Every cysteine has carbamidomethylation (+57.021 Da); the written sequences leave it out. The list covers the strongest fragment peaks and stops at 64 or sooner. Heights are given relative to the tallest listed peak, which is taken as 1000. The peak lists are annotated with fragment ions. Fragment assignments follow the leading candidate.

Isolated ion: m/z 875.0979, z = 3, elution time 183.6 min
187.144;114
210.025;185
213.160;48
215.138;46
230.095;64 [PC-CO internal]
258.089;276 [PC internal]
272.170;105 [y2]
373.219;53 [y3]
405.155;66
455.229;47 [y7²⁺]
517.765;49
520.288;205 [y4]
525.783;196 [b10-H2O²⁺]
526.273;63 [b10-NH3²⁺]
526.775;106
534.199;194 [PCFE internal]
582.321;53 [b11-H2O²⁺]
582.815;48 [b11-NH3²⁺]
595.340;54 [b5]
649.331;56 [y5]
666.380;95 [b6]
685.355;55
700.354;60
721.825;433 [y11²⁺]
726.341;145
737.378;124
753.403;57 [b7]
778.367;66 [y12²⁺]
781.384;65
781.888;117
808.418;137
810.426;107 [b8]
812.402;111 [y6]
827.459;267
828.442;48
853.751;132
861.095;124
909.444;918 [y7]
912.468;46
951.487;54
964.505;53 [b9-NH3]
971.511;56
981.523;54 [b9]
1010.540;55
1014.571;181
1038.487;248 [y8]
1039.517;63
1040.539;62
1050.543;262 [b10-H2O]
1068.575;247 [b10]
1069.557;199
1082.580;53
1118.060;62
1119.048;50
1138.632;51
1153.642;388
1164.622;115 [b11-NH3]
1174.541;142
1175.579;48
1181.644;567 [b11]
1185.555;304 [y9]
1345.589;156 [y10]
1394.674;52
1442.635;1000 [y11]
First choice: RPPLMASGK[+43.0058]SLPCFEPYEFTPR - 0.98
Modified residues: carbamylation on K9; Intensity explained: 64%; Bonds covered: 16 of 21; Protein match: DNA-directed RNA polymerase I subunit RPA1 (POLR1A, O95602); Location: 925-946; Species: Homo sapiens; Observed mass: 2622.272 Da; Order not fixed by the main ion series: R1-M5, P21-R22

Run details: The origin of the sample is Homo sapiens. Conditions of this sample: strain: LoVo. The digest was prepared with trypsin. Spectra were acquired by HCD fragmentation.